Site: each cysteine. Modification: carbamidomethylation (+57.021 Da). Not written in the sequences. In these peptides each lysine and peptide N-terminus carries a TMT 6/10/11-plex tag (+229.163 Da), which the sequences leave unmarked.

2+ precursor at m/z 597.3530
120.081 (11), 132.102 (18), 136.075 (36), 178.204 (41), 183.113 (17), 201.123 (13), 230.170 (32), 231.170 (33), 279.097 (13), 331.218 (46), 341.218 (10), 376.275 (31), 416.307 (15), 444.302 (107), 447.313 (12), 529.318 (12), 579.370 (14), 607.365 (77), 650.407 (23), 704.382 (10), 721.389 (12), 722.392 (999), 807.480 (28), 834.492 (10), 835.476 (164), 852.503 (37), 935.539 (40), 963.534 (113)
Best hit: TLYDIQVL - high, 99%
PTMs: only the fixed ones
Molecular formula: C53[13C]4H93N10[15N]O16
Calculated monoisotopic mass: 1192.6906 Da
Matched intensity: 89%
Bond coverage: 7 of 7
Source protein: Uricase (Uox, P25688)
Observed mass: 1192.691 Da
Stretches of unproven order: none
Explained peaks: 132.102 = y1, 136.075 = imm(Y), 230.170 = tag ion, 231.170 = y2, 279.097 = internal YD, 331.218 = b1, 341.218 = y3-H2O, 416.307 = a2, 444.302 = b2, 579.370 = a3, 607.365 = b3, 704.382 = b4-H2O, 722.392 = b4, 807.480 = a5, 835.476 = b5, 935.539 = a6, 963.534 = b6

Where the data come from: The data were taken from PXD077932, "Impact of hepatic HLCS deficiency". Biological source: Mus musculus. The sample: run type: fraction series; material: liver; genotype: Hlcs floxed; time: 24 h fasted; tmt mix: eGFP-injected control and iCre-injected Hlcs liver knockout; fraction: 5. Proteins were subjected to digestion with trypsin. For these measurements the instrument was Orbitrap Fusion Lumos and fragmentation was done by HCD.